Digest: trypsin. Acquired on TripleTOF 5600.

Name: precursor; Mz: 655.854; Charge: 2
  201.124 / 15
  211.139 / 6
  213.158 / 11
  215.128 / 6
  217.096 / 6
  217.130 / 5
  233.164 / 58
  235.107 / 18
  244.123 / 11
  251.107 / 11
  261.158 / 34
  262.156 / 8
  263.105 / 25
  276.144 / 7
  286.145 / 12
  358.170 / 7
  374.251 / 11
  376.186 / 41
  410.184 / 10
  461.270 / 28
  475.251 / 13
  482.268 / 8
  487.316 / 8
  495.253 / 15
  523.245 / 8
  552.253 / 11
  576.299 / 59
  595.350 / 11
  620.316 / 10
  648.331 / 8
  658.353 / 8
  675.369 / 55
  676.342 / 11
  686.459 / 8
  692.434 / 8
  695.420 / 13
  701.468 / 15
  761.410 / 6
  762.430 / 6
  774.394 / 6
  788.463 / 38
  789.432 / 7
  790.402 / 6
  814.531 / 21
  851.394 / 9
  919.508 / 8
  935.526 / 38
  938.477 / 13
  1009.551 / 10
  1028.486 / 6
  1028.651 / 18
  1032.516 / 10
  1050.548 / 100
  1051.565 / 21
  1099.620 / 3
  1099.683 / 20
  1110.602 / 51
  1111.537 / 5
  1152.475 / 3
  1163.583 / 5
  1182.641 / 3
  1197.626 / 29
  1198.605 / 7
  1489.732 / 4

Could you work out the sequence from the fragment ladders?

Neutral mass 1309.693 Da (precursor m/z 655.854, 2+).

y ladder, starting at 19.018 for water plus a proton, read from the C-terminus:
y(n) 461.270: +442.252 = residues left unassigned
y(n) 576.299: +115.029 = D
y(n) 675.369: +99.070 = V
y(n) 788.463: +113.094 = L/I
y(n) 935.526: +147.063 = F
y(n) 1197.626: +262.100 = perhaps D + F, or M + M (order unknown)
End of the y ladder to MH+: 113.07 = L/I

b series, N-terminal residue first, counted from a proton (1.007):
b2 261.158: +260.151 = perhaps F + L/I (order unknown)
b3 376.186: +115.028 = D
b(n) 1050.548: +674.362 = residues left unassigned
Last b ion to whole peptide (MH+, less water): 242.14 = perhaps E + L/I, or K + N (order unknown)

Given the precursor mass, the b ion at 261.158 and the y ion at 1197.626 break bonds that are 147.08 apart: F
Given the precursor mass, the b ion at 1050.548 and the y ion at 461.270 break bonds that are 200.11 apart: perhaps L/I + S, or T + V (order unknown)

So far the sequence reads LFDFLVD[gap 200.11][gap 242.14], with masses in place of the unread parts. I and L are not distinguished.

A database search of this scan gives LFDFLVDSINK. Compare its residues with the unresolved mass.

200.11 Da is SI, whose residues add up to 200.116.
242.14 Da is NK, whose residues add up to 242.138.
Total: 1309.692 Da calculated, 1309.693 Da from the precursor.

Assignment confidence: confident
Annotated peaks: [(1050.548, "b9"), (576.299, "y5"), (233.164, "a2"), (675.369, "y6"), (376.186, "b3"), (935.526, "y8"), (788.463, "y7"), (261.158, "b2"), (1197.626, "y10"), (461.270, "y4"), (201.124, "SI internal"), (213.158, "LV internal"), (1032.516, "y9-H2O"), (658.353, "y6-NH3"), (358.170, "b3-H2O")]